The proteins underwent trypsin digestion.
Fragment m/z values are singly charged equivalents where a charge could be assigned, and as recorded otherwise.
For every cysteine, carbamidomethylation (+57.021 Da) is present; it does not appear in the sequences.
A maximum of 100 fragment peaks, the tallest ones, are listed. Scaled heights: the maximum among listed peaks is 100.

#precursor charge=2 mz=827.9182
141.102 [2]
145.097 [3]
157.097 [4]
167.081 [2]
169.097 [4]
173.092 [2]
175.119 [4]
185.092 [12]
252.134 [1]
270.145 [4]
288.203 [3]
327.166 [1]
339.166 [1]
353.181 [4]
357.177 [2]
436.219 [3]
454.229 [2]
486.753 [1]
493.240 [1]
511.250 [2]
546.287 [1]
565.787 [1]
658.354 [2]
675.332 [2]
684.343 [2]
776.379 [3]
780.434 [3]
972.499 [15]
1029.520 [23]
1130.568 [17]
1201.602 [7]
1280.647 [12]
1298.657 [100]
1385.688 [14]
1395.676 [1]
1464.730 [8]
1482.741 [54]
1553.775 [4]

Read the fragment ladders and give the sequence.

The neutral mass is 1653.822 Da for the 2+ precursor at m/z 827.9182.

Stepping through the y ions from the C-terminus, beginning from water plus a proton (19.018):
y1 175.119: +156.101 = R
y2 288.203: +113.084 = L/I
y4 546.287: +258.084 = tentatively E + E
y5 675.332: +129.045 = E
y6 776.379: +101.047 = T
y8 972.499: +196.120 = a mass that would fit P + V
y9 1029.520: +57.021 = G
y10 1130.568: +101.048 = T
y11 1201.602: +71.034 = A
y12 1298.657: +97.055 = P
y13 1385.688: +87.031 = S
y14 1482.741: +97.053 = P
y15 1553.775: +71.034 = A
What is left from the last y ion to MH+: 101.05 = T

b series from the N-terminal end, starting value H+ (1.007):
b2 173.092: +172.085 = a mass that would fit A + T
b3 270.145: +97.053 = P
b4 357.177: +87.032 = S
b5 454.229: +97.052 = P

Putting the steps together: TAPSPATG[196.120]TE[258.084]LR. This is not a full sequence. I and L are not distinguished.

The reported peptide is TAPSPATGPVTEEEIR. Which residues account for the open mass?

PV accounts for the 196.120 gap (calc. 196.121).
EE accounts for the 258.084 gap (calc. 258.085).
Peptide mass: 1653.821 Da (calculated).

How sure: 99%
Peak identities:
* 175.119 = y1
* 288.203 = y2
* 546.287 = y4
* 675.332 = y5
* 776.379 = y6
* 972.499 = y8
* 486.753 = y8++
* 1029.520 = y9
* 1130.568 = y10
* 565.787 = y10++
* 1201.602 = y11
* 1298.657 = y12
* 1385.688 = y13
* 1482.741 = y14
* 1553.775 = y15
* 173.092 = b2
* 270.145 = b3
* 357.177 = b4
* 454.229 = b5
* 1280.647 = y12-H2O
* 684.343 = y13-H2O++
* 1464.730 = y14-H2O
* 252.134 = b3-H2O
* 339.166 = b4-H2O
* 436.219 = b5-H2O
* 145.097 = a2
* 141.102 = int. AP-CO
* 157.097 = int. PS-CO
* 167.081 = int. PS-H2O
* 169.097 = int. AP
* 185.092 = int. PS
* 327.166 = int. PATG
* 353.181 = int. APSP
* 511.250 = int. PSPATG